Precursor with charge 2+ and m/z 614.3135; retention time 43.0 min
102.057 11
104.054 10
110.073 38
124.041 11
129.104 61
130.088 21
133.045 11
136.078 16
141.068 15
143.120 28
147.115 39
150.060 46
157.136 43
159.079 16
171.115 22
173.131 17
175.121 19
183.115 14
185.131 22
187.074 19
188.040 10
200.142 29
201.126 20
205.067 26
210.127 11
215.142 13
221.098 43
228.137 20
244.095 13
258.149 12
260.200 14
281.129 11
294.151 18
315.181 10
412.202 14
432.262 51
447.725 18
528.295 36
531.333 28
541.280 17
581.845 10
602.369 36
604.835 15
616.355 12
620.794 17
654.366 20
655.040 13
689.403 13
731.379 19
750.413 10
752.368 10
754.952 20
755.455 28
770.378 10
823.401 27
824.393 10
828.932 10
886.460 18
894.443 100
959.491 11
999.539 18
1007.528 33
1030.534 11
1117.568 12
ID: KPNPEDAAALAM (0.80)
Observed mass: 1226.612 Da
Explained peaks:
102.057	immonium E
104.054	immonium M
150.060	y1+
221.098	y2+
412.202	b8++
447.725	b9++
752.368	b7+
823.401	b8+
894.443	b9+
1007.528	b10+

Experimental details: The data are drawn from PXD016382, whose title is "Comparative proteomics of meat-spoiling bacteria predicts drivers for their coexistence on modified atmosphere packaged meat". Proteolytic enzyme: trypsin. Data were collected with HCD fragmentation on Q Exactive HF-X.